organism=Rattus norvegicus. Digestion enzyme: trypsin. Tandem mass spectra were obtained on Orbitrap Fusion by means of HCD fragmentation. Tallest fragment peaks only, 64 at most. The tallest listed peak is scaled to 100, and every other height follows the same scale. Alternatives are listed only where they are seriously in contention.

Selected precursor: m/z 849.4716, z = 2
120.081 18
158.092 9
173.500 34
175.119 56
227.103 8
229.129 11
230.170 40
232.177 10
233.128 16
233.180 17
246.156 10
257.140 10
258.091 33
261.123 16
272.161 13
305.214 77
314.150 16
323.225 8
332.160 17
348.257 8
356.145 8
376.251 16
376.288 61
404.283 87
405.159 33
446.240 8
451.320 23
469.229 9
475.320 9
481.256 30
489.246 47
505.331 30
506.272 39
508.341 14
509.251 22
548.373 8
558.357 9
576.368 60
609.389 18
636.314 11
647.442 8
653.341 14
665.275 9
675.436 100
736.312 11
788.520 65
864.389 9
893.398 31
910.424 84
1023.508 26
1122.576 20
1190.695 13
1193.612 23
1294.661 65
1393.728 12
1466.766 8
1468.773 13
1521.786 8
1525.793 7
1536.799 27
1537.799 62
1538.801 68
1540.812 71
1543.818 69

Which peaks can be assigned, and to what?
175.119 is y1 | 246.156 is y2 | 506.272 is y4 | 653.341 is y5 | 910.424 is y7 | 1023.508 is y8 | 1122.576 is y9 | 1193.612 is y10 | 1294.661 is y11 | 404.283 is b1 | 505.331 is b2 | 576.368 is b3 | 675.436 is b4 | 788.520 is b5 | 158.092 is y1-NH3 | 229.129 is y2-NH3 | 489.246 is y4-NH3 | 636.314 is y5-NH3 | 893.398 is y7-NH3 | 558.357 is b3-H2O | 376.288 is a1 | 548.373 is a3 | 647.442 is a4 | 233.128 is int PY-CO | 258.091 is int PC(cam) | 261.123 is int PY | 272.161 is int TAV | 332.160 is int PYA | 405.159 is int PC(cam)F | 665.275 is int PC(cam)FPY | 736.312 is int PC(cam)FPYA | 120.081 is immonium F | 305.214 is tag ion

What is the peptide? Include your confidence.
(tmtpro)-VTAVIPC(cam)FPYAR [99%]

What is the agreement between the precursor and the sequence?
Taking 849.4720 as the calculated m/z, the error equals -0.5 ppm.

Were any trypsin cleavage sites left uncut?
The peptide contains none.

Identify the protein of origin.
Ribose-phosphate pyrophosphokinase 1 (Prps1, P60892), residues 85 to 96 (not unique: other genes encoding it, 4).